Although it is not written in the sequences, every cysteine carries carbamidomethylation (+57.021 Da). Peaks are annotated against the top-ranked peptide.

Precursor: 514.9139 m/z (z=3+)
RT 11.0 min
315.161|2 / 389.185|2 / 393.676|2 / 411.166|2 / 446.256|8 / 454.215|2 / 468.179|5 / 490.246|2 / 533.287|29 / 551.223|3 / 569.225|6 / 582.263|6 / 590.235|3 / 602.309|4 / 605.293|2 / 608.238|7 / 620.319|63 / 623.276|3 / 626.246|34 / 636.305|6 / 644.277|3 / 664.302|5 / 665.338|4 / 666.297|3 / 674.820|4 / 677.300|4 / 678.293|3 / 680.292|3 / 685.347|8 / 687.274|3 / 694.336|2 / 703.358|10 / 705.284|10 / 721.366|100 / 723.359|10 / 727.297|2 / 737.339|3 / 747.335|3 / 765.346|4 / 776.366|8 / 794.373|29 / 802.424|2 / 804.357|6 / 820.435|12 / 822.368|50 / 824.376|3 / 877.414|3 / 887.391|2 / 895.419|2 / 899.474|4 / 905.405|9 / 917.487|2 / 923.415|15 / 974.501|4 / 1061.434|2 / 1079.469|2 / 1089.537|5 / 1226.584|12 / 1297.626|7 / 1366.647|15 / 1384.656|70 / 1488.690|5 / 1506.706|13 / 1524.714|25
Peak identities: y3-H2O 315.16 | y4 446.26 | y5 533.29 | b6 569.23 | y6-H2O 602.31 | b7-H2O 608.24 | y6 620.32 | b7 626.25 | y7-H2O 703.36 | b8-H2O 705.28 | y7 721.37 | a9 794.37 | y8-H2O 802.42 | b9-H2O 804.36 | y8 820.44 | b9 822.37 | a10 895.42 | y9-H2O 899.47 | b10-H2O 905.41 | y9 917.49 | b10 923.42 | y10 974.50 | b12-H2O 1079.47 | y11 1089.54 | y12 1226.58 | y13 1297.63 | y14-H2O 1366.65 | y14 1384.66
ID: GTSAHDGPVTSSLEGK
Confidence in the match: 0.99
Other possibilities: nothing close
PTMs: none
Molecular formula: C63H103N19O26
Theoretical neutral mass: 1541.7322 Da
Precursor error: -8.0 ppm
Explained intensity: 76%
Cleavages seen: 11 of 15
Species: Periconia digitata

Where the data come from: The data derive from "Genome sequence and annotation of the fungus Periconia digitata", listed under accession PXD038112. The origin of the sample is Periconia digitata. Sample conditions: strain: Y3 (CNCM I-4278); material: mycelium. The peptides result from digestion with trypsin. Instrument = timsTOF Pro.